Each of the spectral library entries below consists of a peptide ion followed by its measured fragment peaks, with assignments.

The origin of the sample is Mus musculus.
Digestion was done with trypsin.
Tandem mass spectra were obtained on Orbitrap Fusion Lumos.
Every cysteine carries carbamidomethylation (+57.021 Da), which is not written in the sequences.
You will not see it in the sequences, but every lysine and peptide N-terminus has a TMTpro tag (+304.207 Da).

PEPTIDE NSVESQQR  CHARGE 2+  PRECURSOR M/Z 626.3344
110.0710(4)
148.8166(2)
148.8247(2)
148.8352(3)
148.8427(5)
148.8440(5)
148.8534(8)
148.8630(15)
148.8817(10)
148.8831(10)
148.8907(6)
148.8989(3)
148.9083(3)
148.9178(2)
158.0921(5) <y1-NH3>
164.9200(3)
167.0553(2)
175.1131(2)
175.1185(19) <y1>
181.5862(6)
221.0841(4)
224.1030(2)
225.0423(5)
227.0388(3)
230.1696(8)
239.0946(6)
249.0516(7)
274.1870(3)
286.1501(4) <y2-NH3>
299.0614(4)
303.1767(2) <y2>
305.2136(4) <intact tag>
313.3764(2)
323.2238(3)
355.0694(5)
362.2282(2)
364.1613(4)
398.2141(24)
419.2558(4) <b1>
451.3192(3)
506.2887(4) <b2>
514.6283(2)
518.2675(11) <y4>
605.3568(3) <b3>
617.3054(8)
617.8203(6) <precursor-NH3++>
690.6014(2)
707.3536(2)
729.3237(2)
734.3996(7) <b4>
808.3964(4)
818.3634(5)
821.4315(5) <b5>
833.4089(4) <y7>
836.3945(10)
840.9460(3)
947.4576(2)
1022.4985(4)
1035.4651(2)
1074.5055(4)
1078.5125(16)
1091.5229(30)
1095.5359(100)
1122.5326(2)
Confidence: 0.99

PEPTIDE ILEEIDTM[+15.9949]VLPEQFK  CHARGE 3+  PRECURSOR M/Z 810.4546
110.0708(16)
120.0803(37) <imm. F>
136.0752(18)
155.0810(5)
159.0911(8)
167.0809(7)
175.1184(16)
183.1486(7) <LP-CO internal>
197.1279(6)
199.0706(6)
199.1071(10) <PE-CO internal>
211.1433(5) <LP internal>
212.1024(6)
215.1385(5)
226.1180(5)
227.1020(11) <PE internal>
229.1176(8) <ID internal>
230.1695(23)
232.1764(7)
284.1530(5)
305.2137(28) <intact tag>
312.1548(9)
323.2242(16)
339.1653(6)
355.1606(8) <PEQ internal>
388.2872(15)
390.3026(7) <a1>
404.2821(11)
406.2612(5)
418.2976(32) <b1>
451.3191(82) <y1>
475.3190(5)
491.2204(5)
519.3086(5)
531.3814(20) <b2>
535.3224(7)
548.3713(8)
564.4023(8)
565.3633(5)
566.3465(5)
598.3876(35) <y2>
604.3615(7)
635.3309(9)
660.4240(27) <b3>
682.3915(7)
709.4196(9) <y3-NH3>
718.4058(10)
726.4459(13) <y3>
748.4142(26)
789.4663(100) <b4>
796.4151(20)
817.4720(6)
834.5171(6)
861.4977(9)
902.5507(38) <b5>
952.5403(51) <y5>
1017.5767(32) <b6>
1083.5729(8)
1100.6143(17) <b7-H2O>
1118.6251(15) <b7>
1171.5688(9)
1201.6603(5) <b8-CH4SO>
1265.6587(8) <b8>
1284.6530(7)
Confidence: 0.99